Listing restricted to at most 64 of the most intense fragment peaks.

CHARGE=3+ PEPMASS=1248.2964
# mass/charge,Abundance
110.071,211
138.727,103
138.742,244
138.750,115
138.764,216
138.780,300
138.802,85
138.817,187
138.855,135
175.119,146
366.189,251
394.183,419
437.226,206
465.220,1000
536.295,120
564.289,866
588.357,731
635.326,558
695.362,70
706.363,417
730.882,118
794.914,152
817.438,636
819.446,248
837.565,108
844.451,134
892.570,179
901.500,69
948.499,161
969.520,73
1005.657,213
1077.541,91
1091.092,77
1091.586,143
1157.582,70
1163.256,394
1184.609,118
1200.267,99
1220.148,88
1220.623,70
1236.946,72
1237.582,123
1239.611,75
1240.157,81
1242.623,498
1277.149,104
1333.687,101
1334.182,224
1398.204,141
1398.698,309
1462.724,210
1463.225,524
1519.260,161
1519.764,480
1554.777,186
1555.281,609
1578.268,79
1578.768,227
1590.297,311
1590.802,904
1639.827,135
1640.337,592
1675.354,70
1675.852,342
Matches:
* AGQHAVAALEENNAGEAATHLVQATQALAAMDGISRR (confidence 0.90)
Molecular formula: C155H256N52O54S; Theoretical neutral mass: 3741.8605 Da; Matched intensity: 69%; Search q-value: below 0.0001; Taxon: Akkermansia muciniphila; Residues the ladder does not order: A1-H4, N12-T19, H20-L21, T25-D32, G33-R36
Peak identities:
110.071: H immonium
175.119: y1
366.189: a4
394.183: b4
437.226: a5
465.220: b5
536.295: y10-H2O++
564.289: b6
588.357: y5
635.326: b7
695.362: y13++
706.363: b8
730.882: y14++
794.914: y15++
819.446: b9
844.451: y16++
948.499: b10
969.520: y18++
1077.541: b11
1242.623: p-NH3+++
1333.687: y26++
1334.182: y26++ 13C
1398.204: y27++
1398.698: y27++ 13C
1462.724: y28++
1463.225: y28++ 13C
1519.260: y29++
1519.764: y29++ 13C
1554.777: y30++
1555.281: y30++ 13C
1578.268: b32++
1578.768: b32++ 13C
1590.297: y31++
1590.802: y31++ 13C
1639.827: y32++
1675.354: y33++

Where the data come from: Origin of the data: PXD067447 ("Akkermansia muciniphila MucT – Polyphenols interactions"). Derived from Akkermansia muciniphila ATCC BAA-835. Experimental condition: strain: MucT (ATCC BAA-835); material: cells; medium: basal medium; treatment: vehicle control; time: 21 h. The peptides come from proteins digested with trypsin. The spectra come from Orbitrap Exploris 480, and fragmentation was by HCD.